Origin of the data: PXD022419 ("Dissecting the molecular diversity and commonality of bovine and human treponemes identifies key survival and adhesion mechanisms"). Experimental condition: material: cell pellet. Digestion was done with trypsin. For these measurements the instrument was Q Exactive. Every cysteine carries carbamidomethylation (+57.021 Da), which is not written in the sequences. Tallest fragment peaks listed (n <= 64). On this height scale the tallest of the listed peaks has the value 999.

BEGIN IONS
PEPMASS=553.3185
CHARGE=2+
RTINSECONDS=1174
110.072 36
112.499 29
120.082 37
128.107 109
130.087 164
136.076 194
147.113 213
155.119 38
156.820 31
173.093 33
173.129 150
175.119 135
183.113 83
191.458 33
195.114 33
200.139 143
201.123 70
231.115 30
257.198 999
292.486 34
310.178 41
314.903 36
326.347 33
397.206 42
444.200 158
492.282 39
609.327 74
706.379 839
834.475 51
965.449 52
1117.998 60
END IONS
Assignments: 147.113: y1 | 310.178: y2 | 609.327: y5 | 706.379: y6 | 834.475: y7 | 201.123: b2 | 130.087: y1-NH3 | 183.113: b2-H2O | 173.129: a2 | 173.093: internal TA | 195.114: internal PP | 200.139: internal AK | 136.076: immonium Y
Putative peptide: VTAKPPTTYK (0.99)
Modifications: none
Monoisotopic mass: 1104.6179 Da
Mass error: +4.1 ppm
Matched intensity: 52%
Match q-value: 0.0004
Observed mass: 1104.622 Da